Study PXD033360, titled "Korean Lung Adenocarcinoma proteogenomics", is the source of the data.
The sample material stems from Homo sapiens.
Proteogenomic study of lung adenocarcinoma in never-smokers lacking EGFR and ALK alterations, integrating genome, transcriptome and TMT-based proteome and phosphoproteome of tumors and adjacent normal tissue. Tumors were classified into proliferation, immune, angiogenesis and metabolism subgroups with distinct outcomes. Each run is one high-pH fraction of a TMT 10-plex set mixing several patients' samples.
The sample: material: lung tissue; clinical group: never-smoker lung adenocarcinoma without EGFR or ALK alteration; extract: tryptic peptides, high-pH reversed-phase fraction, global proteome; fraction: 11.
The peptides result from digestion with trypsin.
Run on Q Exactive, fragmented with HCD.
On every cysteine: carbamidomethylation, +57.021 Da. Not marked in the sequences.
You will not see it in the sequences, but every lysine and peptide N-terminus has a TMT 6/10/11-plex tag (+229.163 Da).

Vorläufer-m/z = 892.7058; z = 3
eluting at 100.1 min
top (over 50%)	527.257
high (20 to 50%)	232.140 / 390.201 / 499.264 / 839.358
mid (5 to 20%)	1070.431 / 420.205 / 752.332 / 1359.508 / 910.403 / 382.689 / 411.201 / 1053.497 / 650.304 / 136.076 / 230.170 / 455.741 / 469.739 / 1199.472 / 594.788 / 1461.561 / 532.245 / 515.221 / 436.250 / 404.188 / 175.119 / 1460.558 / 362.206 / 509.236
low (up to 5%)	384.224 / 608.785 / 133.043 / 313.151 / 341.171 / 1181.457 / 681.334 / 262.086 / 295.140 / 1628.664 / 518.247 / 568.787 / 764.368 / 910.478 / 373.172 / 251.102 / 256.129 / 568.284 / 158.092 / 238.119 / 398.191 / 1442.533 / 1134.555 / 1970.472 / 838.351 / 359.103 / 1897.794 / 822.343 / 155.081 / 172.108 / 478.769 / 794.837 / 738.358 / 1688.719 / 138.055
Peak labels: 133.043 = imm C(cam); 136.076 = imm Y; 155.081 = internal PG; 158.092 = y1-NH3; 175.119 = y1; 230.170 = whole tag; 232.140 = y2; 238.119 = internal PGT-H2O; 256.129 = internal PGT; 262.086 = internal TC; 313.151 = internal PGTG; 341.171 = b4²⁺; 362.206 = a1; 373.172 = internal TGVD; 382.689 = b5-H2O²⁺; 390.201 = b1; 404.188 = y4; 411.201 = b6-H2O²⁺; 420.205 = b6²⁺; 469.739 = b7²⁺; 499.264 = a2; 515.221 = y5-NH3; 518.247 = b8-H2O²⁺; 527.257 = b2; 532.245 = y5; 608.785 = b9²⁺; 650.304 = b10-H2O²⁺; 681.334 = b4; 752.332 = y7; 764.368 = b5-H2O; 794.837 = b12-H2O²⁺; 822.343 = y8-NH3; 839.358 = y8; 910.403 = y9; 1053.497 = b8; 1070.431 = y10; 1181.457 = y11-H2O; 1199.472 = y11; 1359.508 = y12; 1442.533 = y13-H2O; 1460.558 = y13; 1461.561 = y13 isotope
Possible peptides:
1) CHPGTGVDYTCECASGYQGDGR 99%
Molecular formula: C105[13C]4H163N32[15N]O40S3
Mass error: -1.7 ppm
Bond coverage: 17 of 21
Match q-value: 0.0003
Source protein: Nidogen-2 (NID2, Q14112)
Residues: 776-797
Protein's organism: Homo sapiens
Observed mass: 2675.096 Da